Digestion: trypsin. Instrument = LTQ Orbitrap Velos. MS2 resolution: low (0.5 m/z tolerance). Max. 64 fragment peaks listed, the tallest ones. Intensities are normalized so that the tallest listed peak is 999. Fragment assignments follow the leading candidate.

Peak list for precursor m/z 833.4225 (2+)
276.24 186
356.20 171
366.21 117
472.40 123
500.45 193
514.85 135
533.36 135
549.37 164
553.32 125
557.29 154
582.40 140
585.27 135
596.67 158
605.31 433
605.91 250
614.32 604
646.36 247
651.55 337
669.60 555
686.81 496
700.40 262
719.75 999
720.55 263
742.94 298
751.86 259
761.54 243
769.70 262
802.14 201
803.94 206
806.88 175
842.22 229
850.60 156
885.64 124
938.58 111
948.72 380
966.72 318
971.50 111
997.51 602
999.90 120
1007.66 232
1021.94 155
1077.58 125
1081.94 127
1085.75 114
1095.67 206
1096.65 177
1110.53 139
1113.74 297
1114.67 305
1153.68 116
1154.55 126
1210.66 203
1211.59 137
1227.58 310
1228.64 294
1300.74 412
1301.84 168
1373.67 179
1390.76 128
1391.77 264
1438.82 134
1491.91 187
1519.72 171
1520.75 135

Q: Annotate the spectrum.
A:
| m/z | ion |
|---|---|
| 276.24 | y2 +EK |
| 553.32 | y4 +NY |
| 700.40 | y5 +F |
| 997.51 | y8 +PSL |
| 1153.68 | y9 +R |
| 1300.74 | y10 +F |
| 719.75 | y11^2+ +H |
| 366.21 | b3 +EVH |
| 669.60 | b5 +FR |
| 966.72 | b8 +PSL |
| 1113.74 | b9 +F |
| 1227.58 | b10 +N |
| 614.32 | b10^2+ |
| 1390.76 | b11 +Y |
| 1519.72 | b12 +E |
| 948.72 | b8-H2O |
| 1095.67 | b9-H2O |
| 1210.66 | b10-NH3 |
| 1373.67 | b11-NH3 |
| 1211.59 | b10-NH3 isotope |
| 1228.64 | b10 isotope |
| 1301.84 | y10 isotope |
| 1520.75 | b12 isotope |

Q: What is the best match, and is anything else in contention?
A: EVHFRPSLFNYEK
Confidence in the match: 99%

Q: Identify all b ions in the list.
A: b3, b5, b8, b9, b10, b11 and b12.